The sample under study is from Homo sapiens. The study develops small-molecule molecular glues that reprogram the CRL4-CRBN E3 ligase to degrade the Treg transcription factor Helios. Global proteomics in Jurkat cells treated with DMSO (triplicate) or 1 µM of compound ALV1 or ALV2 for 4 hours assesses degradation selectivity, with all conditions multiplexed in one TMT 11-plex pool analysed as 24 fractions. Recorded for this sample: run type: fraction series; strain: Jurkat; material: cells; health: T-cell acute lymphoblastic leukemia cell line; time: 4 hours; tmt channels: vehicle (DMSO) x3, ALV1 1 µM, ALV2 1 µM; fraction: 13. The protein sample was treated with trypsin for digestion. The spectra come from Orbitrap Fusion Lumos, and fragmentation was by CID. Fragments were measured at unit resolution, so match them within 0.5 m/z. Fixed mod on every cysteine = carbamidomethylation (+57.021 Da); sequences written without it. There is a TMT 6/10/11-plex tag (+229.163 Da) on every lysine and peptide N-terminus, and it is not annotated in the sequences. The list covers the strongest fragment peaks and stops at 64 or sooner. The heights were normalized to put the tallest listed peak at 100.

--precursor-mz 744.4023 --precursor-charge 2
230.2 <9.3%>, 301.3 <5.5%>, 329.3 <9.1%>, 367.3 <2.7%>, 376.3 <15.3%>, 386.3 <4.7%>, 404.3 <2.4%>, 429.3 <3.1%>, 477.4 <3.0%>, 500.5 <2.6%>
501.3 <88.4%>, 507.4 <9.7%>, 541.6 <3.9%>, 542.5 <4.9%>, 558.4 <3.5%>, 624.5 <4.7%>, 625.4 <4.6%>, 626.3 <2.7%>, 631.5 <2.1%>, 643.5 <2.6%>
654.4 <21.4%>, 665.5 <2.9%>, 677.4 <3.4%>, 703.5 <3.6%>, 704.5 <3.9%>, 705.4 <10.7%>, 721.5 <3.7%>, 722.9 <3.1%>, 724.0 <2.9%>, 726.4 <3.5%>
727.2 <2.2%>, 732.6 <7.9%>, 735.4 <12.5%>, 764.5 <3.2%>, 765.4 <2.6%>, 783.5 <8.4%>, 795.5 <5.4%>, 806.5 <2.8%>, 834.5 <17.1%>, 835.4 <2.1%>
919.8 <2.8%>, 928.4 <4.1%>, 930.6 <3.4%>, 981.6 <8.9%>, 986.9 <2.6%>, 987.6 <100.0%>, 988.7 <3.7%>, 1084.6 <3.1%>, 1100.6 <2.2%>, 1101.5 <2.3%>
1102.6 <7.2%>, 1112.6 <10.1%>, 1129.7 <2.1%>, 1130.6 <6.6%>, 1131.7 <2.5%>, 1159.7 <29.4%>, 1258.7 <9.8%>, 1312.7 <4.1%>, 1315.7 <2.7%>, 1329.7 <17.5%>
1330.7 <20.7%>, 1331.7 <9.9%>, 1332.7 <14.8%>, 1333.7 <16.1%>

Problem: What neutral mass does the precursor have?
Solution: Subtract 1.00728 from the m/z and multiply the result by 2: 1486.790 Da.

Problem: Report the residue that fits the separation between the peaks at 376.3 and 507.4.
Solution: Delta = 131.1; match: methionine (M) (residue mass 131.0).

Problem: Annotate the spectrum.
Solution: {"376.3": "y1", "507.4": "y2", "654.4": "y3", "783.5": "y4", "930.6": "y5", "987.6": "y6", "1102.6": "y7", "1159.7": "y8", "329.3": "b1", "386.3": "b2", "501.3": "b3", "558.4": "b4", "705.4": "b5", "834.5": "b6", "981.6": "b7", "1112.6": "b8", "301.3": "a1", "677.4": "a5", "806.5": "a6", "735.4": "parent-H2O²⁺", "835.4": "b6 M+1", "988.7": "y6 M+1"}

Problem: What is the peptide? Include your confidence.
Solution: VGDGFEFMK - 99%

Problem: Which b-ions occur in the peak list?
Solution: b1, b2, b3, b4, b5, b6, b7 and b8.

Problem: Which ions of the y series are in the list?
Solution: y1, y2, y3, y4, y5, y6, y7 and y8.

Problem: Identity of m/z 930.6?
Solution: At m/z 930.6: y5, corresponding to the last 5 residues (FEFMK), charge 1+.